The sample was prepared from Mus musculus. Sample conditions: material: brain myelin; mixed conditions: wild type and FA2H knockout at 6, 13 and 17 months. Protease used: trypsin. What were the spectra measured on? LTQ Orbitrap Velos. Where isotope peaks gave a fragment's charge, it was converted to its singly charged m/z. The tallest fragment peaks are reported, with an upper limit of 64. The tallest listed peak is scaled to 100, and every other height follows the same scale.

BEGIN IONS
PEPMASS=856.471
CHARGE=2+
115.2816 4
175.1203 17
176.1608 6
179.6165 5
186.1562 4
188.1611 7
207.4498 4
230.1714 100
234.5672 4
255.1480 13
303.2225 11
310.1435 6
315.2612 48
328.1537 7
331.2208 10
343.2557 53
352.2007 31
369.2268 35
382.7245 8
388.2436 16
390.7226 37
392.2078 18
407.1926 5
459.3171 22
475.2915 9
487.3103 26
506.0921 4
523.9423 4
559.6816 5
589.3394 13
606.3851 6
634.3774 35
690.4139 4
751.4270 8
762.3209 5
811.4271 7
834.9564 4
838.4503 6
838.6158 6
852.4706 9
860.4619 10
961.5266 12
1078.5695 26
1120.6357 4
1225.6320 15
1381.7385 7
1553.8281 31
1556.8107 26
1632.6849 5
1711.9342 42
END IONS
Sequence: [TMT6plex]-TGVFPETPWVPPR
Match confidence: 0.99
Elemental formula: C79[13C]4H123N18[15N]O20 | Calculated mass: 1710.9296 Da | Intensity explained: 53% | Cleavages seen: 8 of 12 | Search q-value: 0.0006 | Protein's organism: Mus musculus | Order not shown by the fragments: P5-E6, P8-V10
Interpreted peaks:
  230.1714 intact tag
  634.3774 b4
  369.2268 y3
  352.2007 y3-NH3
  487.3103 b3
  1078.5695 y9
  459.3171 a3
  175.1203 y1
  388.2436 b2
  1225.6320 y10
  255.1480 y2-NH3
  961.5266 b7
  303.2225 a1
  331.2208 b1
  860.4619 b6
  852.4706 y7
  751.4270 y6
  328.1537 internal PET
  1381.7385 y12
  606.3851 a4
  310.1435 internal PET-H2O